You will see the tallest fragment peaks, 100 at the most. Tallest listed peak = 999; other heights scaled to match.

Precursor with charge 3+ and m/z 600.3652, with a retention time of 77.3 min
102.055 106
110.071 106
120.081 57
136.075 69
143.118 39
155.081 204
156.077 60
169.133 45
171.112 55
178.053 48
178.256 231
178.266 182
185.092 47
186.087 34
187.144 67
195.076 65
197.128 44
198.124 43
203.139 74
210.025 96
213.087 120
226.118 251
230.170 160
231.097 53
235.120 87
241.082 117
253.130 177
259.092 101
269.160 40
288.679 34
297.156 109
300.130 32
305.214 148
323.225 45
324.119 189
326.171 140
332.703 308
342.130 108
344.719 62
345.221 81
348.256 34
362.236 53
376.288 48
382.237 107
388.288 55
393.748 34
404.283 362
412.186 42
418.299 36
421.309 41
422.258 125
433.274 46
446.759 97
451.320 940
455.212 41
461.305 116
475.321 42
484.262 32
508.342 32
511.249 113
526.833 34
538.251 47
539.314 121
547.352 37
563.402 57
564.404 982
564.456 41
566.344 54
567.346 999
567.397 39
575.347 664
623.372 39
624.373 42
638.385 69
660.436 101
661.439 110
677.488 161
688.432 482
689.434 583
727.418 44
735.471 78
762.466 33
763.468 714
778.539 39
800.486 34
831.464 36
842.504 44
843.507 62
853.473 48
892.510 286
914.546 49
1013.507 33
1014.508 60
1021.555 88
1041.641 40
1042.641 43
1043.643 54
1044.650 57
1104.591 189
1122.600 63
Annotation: 451.320 -> y(1) +K[TMTpro]; 564.404 -> y(2) +L; 677.488 -> y(3) +L; 778.539 -> y(4) +T; 404.283 -> b(1) +[TMTpro]-V; 567.346 -> b(2) +Y; 763.468 -> b(4) +PV; 892.510 -> b(5) +E; 1021.555 -> b(6) +E; 1122.600 -> b(7) +T; 1104.591 -> b(7)-H2O; 376.288 -> a(1); 735.471 -> a(4); 326.171 -> int(PVE); 455.212 -> int(PVEE); 102.055 -> immonium E; 136.075 -> immonium Y; 305.214 -> tag ion
Ranking:
* [TMTpro]-VYPVEETLLK[TMTpro] [secure, 99%]
PTMs: a TMTpro tag on the N-terminus and a TMTpro tag on K10; Molecular formula: C72[13C]14H141N13[15N]4O23; Theoretical neutral mass: 1798.0737 Da; Precursor error: +0.0 ppm; Bond coverage: 8 of 9; Protein: La ribonucleoprotein 1B (Larp1b, F6U5V1); Precursor neutral mass: 1798.074 Da

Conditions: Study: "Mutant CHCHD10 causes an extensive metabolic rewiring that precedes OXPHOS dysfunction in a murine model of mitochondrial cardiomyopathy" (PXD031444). Sample origin: Mus musculus. Sample details: material: heart. Digestion enzyme: trypsin. Run on Orbitrap Fusion Lumos, fragmented with HCD.